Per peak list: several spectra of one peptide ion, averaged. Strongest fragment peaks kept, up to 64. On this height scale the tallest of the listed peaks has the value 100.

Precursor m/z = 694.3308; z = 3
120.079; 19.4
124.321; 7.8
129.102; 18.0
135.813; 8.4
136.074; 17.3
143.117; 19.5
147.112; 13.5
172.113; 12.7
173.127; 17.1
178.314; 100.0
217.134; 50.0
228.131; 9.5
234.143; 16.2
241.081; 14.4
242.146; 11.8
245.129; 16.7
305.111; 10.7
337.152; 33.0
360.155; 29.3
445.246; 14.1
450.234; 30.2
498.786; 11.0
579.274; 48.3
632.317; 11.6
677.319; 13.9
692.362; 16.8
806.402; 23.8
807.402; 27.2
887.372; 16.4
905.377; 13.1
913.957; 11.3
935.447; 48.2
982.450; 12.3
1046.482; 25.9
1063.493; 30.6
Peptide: MIDLSEESLQENIEICSK
Confidence: 0.99
Modifications: none
Elemental formula: C86H145N21O34S2
Share of listed intensity explained: 59%
Protein: Fructose-bisphosphate aldolase class 2 (fbaA, P0AB71)
Protein's organism: Escherichia coli
Order taken from the database: M1-I2, L4-E7
Peak assignments:
217.134	a2
579.274	y5
935.447	y8
337.152	y3
1063.493	y9
450.234	y4
360.155	b3
1046.482	y9-NH3
806.402	y7
129.102	y1-H2O
692.362	y6
245.129	b2
887.372	b8-H2O
234.143	y2
147.112	y1
905.377	b8
242.146	int LQ
632.317	y11++
228.131	int NI

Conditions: The sample originates from Escherichia coli. Fragmentation was done with HCD.